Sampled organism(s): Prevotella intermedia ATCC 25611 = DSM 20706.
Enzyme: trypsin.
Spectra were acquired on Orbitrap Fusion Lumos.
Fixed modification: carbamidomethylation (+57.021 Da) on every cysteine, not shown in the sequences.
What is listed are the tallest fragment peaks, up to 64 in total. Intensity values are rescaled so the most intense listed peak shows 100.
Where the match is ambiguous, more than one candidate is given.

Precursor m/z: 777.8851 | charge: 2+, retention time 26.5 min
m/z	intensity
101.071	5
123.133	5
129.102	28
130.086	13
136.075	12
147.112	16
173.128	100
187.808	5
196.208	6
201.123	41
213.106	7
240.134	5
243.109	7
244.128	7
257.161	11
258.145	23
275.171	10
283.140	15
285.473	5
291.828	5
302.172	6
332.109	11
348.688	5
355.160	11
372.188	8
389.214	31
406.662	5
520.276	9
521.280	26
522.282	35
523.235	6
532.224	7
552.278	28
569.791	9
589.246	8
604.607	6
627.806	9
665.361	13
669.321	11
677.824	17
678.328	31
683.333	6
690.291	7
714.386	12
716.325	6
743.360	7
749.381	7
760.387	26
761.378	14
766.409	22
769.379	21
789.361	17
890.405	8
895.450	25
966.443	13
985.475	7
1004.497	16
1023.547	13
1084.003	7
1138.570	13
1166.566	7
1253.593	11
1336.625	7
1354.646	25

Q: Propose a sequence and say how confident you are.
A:
1) SLTDDKETLYNQK (99%)

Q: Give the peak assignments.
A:
* 147.112 = y1
* 275.171 = y2
* 389.214 = y3
* 552.278 = y4
* 665.361 = y5
* 766.409 = y6
* 895.450 = y7
* 1023.547 = y8
* 1138.570 = y9
* 569.791 = y9 2+
* 1253.593 = y10
* 1354.646 = y11
* 677.824 = y11 2+
* 201.123 = b2
* 302.172 = b3
* 532.224 = b5
* 789.361 = b7
* 890.405 = b8
* 1166.566 = b10
* 129.102 = y1-H2O
* 130.086 = y1-NH3
* 257.161 = y2-H2O
* 258.145 = y2-NH3
* 372.188 = y3-NH3
* 749.381 = y6-NH3
* 1336.625 = y11-H2O
* 669.321 = y11-NH3 2+
* 985.475 = b9-H2O
* 173.128 = a2
* 769.379 = parent-NH3 2+
* 243.109 = int(NQ)
* 244.128 = int(DK)
* 332.109 = int(TDD)
* 101.071 = immonium Q
* 136.075 = immonium Y

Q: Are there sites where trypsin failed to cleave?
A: 1: after K6.

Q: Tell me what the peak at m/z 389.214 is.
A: That's y3 at m/z 389.214, in other words the last 3 residues (NQK), charge 1+.

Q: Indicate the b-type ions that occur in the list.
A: b2, b3, b5, b7, b8 and b10.

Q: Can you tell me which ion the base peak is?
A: You are looking at a2 at m/z 173.128, which corresponds to the first 2 residues (SL), charge 1+, minus CO.